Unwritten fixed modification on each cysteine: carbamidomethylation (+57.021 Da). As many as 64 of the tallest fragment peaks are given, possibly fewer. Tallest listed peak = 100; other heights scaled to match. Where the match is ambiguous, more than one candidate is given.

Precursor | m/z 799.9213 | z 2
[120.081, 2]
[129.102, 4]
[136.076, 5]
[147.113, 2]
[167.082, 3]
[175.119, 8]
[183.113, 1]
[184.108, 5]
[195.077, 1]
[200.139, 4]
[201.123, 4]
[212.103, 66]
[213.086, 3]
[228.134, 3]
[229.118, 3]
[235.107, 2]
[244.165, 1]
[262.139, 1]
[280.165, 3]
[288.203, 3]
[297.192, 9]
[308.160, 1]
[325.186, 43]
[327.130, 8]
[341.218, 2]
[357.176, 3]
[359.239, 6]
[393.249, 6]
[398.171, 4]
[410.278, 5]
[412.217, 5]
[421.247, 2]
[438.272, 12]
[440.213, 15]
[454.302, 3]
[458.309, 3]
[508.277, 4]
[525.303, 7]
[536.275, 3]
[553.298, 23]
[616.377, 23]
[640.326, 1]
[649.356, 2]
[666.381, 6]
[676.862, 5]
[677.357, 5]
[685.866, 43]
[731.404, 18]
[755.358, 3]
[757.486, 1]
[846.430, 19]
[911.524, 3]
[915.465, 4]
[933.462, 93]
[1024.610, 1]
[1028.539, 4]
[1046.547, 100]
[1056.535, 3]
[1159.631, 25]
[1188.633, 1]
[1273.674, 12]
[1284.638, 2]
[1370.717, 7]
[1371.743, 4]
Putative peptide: LDPNILSDDGTVALR 0.99
Elemental formula: C68H115N19O25
Monoisotopic mass: 1597.8312 Da
Precursor error: -1.9 ppm
Matched intensity: 87%
Bond coverage: 12 of 14
Species: Homo sapiens
Explained peaks:
[120.081, 2] ?
[129.102, 4] ?
[136.076, 5] ?
[147.113, 2] ?
[167.082, 3] ?
[175.119, 8] y1
[183.113, 1] ?
[184.108, 5] internal PN-CO
[195.077, 1] ?
[200.139, 4] internal NI-CO
[201.123, 4] a2
[212.103, 66] internal PN
[213.086, 3] internal DP
[228.134, 3] internal NI
[229.118, 3] b2
[235.107, 2] ?
[244.165, 1] ?
[262.139, 1] ?
[280.165, 3] ?
[288.203, 3] y2
[297.192, 9] ?
[308.160, 1] b3-H2O
[325.186, 43] internal PNI
[327.130, 8] internal DPN
[341.218, 2] internal NIL
[357.176, 3] ?
[359.239, 6] y3
[393.249, 6] ?
[398.171, 4] ?
[410.278, 5] ?
[412.217, 5] a4
[421.247, 2] ?
[438.272, 12] internal PNIL
[440.213, 15] b4
[454.302, 3] ?
[458.309, 3] y4
[508.277, 4] ?
[525.303, 7] a5
[536.275, 3] b5-NH3
[553.298, 23] b5
[616.377, 23] y6
[640.326, 1] internal PNILSD
[649.356, 2] b6-NH3
[666.381, 6] b6
[676.862, 5] y13-H2O++
[677.357, 5] y13-NH3++
[685.866, 43] y13++
[731.404, 18] y7
[755.358, 3] ?
[757.486, 1] ?
[846.430, 19] y8
[911.524, 3] ?
[915.465, 4] ?
[933.462, 93] y9
[1024.610, 1] ?
[1028.539, 4] y10-H2O
[1046.547, 100] y10
[1056.535, 3] ?
[1159.631, 25] y11
[1188.633, 1] ?
[1273.674, 12] y12
[1284.638, 2] ?
[1370.717, 7] y13
[1371.743, 4] ?

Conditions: Organism(s): Homo sapiens. The sample: run type: fraction series; strain: Hep3B; material: cells; health: hepatocellular carcinoma; method: Q Exactive, data-dependent LC-MS/MS; fraction: fraction 4. Precursor fragmentation: HCD.